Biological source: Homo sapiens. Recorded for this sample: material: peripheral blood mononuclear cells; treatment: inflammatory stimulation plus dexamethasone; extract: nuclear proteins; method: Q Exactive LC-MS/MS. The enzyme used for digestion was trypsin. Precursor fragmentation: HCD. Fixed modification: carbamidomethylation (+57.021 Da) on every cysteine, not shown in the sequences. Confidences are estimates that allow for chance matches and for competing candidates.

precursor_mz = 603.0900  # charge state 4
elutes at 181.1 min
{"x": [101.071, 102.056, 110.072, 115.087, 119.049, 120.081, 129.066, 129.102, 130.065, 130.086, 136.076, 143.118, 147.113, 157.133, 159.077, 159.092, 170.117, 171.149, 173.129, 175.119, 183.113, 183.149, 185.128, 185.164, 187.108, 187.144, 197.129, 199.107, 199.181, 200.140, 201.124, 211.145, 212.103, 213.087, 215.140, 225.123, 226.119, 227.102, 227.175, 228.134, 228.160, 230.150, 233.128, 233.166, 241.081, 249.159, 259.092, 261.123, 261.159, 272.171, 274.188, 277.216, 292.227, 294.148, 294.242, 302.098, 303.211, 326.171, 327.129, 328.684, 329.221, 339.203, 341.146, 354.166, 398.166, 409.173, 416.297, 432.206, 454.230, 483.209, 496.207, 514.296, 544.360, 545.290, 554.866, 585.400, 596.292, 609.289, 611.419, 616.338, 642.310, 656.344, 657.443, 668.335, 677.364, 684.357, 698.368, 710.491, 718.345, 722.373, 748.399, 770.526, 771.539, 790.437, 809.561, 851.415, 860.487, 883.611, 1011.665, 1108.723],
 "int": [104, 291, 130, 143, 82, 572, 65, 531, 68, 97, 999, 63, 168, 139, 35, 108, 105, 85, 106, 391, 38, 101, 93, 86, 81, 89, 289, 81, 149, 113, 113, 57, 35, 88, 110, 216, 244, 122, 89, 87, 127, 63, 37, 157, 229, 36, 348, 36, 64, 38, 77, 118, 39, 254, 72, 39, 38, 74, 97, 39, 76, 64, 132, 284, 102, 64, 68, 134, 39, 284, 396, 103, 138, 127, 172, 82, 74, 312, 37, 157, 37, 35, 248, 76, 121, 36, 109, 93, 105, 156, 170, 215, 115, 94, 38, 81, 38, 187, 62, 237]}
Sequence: YPEDKITPEN(deam)LPQILLQLKR
Confidence in the match: 0.98
Calculated mass: 2408.3315 Da
Taxon: Homo sapiens
Neutral mass: 2408.331 Da
Peaks accounted for: 101.071 is Imm-Q | 102.056 is Imm-E | 136.076 is Imm-Y | 175.119 is y1 | 200.140 is y3-NH3²⁺ | 233.128 is a2 | 261.123 is b2 | 303.211 is y2 | 326.171 is N(deam)LP internal | 329.221 is y5²⁺ | 339.203 is LPQ internal | 416.297 is y3 | 454.230 is N(deam)LPQ internal | 544.360 is y4 | 554.866 is y9²⁺ | 642.310 is b11-H2O²⁺ | 657.443 is y5 | 684.357 is PEDKIT internal | 770.526 is y6 | 883.611 is y7 | 1011.665 is y8 | 1108.723 is y9